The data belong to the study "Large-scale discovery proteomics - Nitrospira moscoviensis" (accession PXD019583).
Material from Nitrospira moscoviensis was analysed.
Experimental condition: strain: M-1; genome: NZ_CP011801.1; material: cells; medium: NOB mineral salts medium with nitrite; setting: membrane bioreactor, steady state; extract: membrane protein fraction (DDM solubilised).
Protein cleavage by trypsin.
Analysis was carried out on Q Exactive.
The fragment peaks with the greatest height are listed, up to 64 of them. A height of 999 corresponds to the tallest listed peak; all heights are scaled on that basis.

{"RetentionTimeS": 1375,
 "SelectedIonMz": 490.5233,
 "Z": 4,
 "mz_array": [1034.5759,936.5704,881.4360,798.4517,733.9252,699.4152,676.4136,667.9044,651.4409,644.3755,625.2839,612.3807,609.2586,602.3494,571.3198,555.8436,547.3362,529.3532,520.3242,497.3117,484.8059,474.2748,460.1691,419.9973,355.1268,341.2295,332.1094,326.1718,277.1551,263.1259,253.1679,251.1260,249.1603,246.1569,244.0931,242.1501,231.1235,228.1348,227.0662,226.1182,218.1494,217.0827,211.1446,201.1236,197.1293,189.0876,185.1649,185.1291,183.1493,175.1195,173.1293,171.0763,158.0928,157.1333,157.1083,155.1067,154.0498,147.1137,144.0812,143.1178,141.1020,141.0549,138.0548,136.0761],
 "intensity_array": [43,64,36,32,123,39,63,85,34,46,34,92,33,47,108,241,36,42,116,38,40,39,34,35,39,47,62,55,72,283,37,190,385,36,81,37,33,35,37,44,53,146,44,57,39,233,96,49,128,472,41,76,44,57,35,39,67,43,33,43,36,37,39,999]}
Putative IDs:
#1 YLSEDQLAALRKPALDR (secure, 99%)
PTMs: none
Theoretical neutral mass: 1958.0585 Da
Precursor mass error: +2.8 ppm
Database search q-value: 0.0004
From protein: Putative Universal stress protein (NITMOv2_3861, A0A0K2GH07)
Protein positions: 203-219
Protein's organism: Nitrospira moscoviensis
Identified fragments: 175.12 (y1), 474.27 (y4), 571.32 (y5), 699.42 (y6), 484.81 (y8++), 520.32 (y9++), 555.84 (y10++), 612.38 (y11++), 676.41 (y12++), 733.93 (y13++), 798.45 (y14++), 277.16 (b2), 157.11 (y1-H2O), 158.09 (y1-NH3), 547.34 (y10-NH3++), 667.90 (y12-NH3++), 249.16 (a2), 157.13 (internal LA-CO), 173.13 (internal LS-CO), 185.13 (internal LA), 189.09 (internal SE-CO), 201.12 (internal LS), 217.08 (internal SE), 242.15 (internal QL), 244.09 (internal DQ), 332.11 (internal SED), 341.23 (internal ALR), 460.17 (internal SEDQ), 136.08 (imm Y)